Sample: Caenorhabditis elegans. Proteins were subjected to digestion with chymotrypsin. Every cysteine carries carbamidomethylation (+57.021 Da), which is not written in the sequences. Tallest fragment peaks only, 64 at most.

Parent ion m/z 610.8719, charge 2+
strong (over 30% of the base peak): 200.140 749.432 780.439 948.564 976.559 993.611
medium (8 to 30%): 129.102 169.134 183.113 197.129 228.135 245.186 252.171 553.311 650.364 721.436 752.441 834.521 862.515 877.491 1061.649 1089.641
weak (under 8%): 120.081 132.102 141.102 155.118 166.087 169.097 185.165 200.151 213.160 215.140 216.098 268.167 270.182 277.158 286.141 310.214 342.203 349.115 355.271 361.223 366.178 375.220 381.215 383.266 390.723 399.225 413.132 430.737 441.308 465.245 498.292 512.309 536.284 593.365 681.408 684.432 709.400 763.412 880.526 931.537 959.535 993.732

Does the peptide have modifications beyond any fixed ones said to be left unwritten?
The answer is no.

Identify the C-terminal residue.
L/I, that is, leucine or isoleucine.

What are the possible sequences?
NLPERVAPVIL
Posterior probability: 99%

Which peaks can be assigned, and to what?
y9	993.611
b9	976.559
a9	948.564
a2	200.140
b7	780.439
y2	245.186
int. PERVAP	650.364
int. PV	197.129
b2	228.135
a10	1061.649
int. PERVA	553.311
a7	752.441
int. PV-28	169.134
b10	1089.641
b8	877.491
int. VI	213.160
y1	132.102
b6	709.400
y4	441.308
int. VI-28	185.165
b7^2	390.723
b9-17	959.535
b7-17	763.412
int. VAP	268.167
int. PVI	310.214
a6	681.408
int. AP-28	141.102
b8-17^2	430.737
int. AP	169.097

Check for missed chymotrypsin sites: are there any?
It has none.

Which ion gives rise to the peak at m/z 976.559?
m/z 976.559, ion b9, the first 9 residues (NLPERVAPV), charge 1+.